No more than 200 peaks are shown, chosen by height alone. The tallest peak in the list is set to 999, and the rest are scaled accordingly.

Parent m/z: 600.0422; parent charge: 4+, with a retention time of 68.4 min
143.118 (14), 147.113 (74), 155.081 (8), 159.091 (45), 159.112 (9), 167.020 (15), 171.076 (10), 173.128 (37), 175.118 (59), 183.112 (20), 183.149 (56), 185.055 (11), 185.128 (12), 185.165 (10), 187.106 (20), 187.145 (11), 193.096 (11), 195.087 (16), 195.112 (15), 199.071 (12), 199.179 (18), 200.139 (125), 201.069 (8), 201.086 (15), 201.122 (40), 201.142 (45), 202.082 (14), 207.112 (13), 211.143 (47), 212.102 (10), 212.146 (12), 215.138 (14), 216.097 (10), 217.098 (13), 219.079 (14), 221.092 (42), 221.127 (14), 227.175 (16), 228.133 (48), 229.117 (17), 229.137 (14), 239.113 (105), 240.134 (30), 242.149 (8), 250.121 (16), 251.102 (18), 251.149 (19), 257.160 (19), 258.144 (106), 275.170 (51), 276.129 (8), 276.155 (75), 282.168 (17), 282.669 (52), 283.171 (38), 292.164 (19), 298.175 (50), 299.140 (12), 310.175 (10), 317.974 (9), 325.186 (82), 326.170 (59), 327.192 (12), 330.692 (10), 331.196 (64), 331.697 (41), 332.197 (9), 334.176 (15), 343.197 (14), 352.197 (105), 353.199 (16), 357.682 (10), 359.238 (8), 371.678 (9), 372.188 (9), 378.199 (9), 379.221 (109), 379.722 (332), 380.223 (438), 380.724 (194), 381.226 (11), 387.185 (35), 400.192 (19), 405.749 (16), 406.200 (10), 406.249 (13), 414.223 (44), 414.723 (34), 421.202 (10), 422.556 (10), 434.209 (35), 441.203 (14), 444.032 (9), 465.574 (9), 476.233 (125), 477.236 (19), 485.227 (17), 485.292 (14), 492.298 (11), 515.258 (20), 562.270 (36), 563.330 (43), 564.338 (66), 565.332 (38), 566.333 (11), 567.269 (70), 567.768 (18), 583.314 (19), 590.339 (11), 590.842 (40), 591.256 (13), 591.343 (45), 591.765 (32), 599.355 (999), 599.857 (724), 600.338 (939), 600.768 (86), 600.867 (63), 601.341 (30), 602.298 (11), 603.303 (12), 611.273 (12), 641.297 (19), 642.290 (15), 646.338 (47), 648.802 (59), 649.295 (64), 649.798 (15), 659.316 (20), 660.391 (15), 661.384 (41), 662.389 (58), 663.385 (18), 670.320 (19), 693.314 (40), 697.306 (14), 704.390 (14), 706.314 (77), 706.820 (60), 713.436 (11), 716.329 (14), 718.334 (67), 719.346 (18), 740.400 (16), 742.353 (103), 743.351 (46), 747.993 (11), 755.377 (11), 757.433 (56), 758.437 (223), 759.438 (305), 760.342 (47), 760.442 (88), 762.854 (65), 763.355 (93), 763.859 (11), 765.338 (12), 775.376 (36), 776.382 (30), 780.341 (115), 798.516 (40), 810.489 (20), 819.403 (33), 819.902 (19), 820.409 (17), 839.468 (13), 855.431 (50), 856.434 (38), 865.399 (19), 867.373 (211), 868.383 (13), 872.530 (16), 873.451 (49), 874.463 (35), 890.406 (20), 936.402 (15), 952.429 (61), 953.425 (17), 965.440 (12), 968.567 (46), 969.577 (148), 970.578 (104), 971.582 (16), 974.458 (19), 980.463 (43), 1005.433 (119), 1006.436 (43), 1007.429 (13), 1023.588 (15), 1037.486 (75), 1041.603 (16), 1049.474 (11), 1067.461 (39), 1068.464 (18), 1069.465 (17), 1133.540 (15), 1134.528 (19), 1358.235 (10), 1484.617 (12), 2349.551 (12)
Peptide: THIYSGTLLDYKDDEGIAEEK
Estimated probability: 99%
Could also be: none
Modifications: none | Formula: C105H161N25O39 | Mass error: +0.6 ppm | Matched intensity: 18% | Observed mass: 2396.140 Da | Order taken from the database: T1-H2, G16-I17, A18-E19
Ions assigned:
- 147.113: y1
- 239.113: b2
- 242.149: internal-GIA
- 258.144: y2-H2O
- 276.155: y2
- 352.197: b3
- 353.199: b3 13C
- 371.678: b7-H2O 2+
- 387.185: y3-H2O
- 476.233: y4
- 477.236: y4 13C
- 515.258: b4
- 567.269: y10 2+
- 567.768: y10 2+ 13C
- 602.298: b5
- 641.297: b6-H2O
- 646.338: y6
- 648.802: y11 2+
- 659.316: b6
- 697.306: y12-H2O 2+
- 706.314: y12 2+
- 706.820: y12 2+ 13C
- 742.353: b7-H2O
- 743.351: b7-H2O 13C
- 762.854: y13 2+
- 763.355: y13 2+ 13C
- 763.859: y13 2+ 13C2
- 775.376: y7
- 776.382: y7 13C
- 819.403: y14 2+
- 819.902: y14 2+ 13C
- 820.409: y14 2+ 13C2
- 855.431: b8-H2O
- 856.434: b8-H2O 13C
- 873.451: b8
- 890.406: y8
- 1005.433: y9
- 1006.436: y9 13C
- 1133.540: y10

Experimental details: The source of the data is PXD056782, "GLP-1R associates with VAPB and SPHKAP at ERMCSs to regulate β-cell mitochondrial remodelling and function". Derived from Rattus norvegicus. enzyme=trypsin. Spectra were recorded on Q Exactive using HCD fragmentation.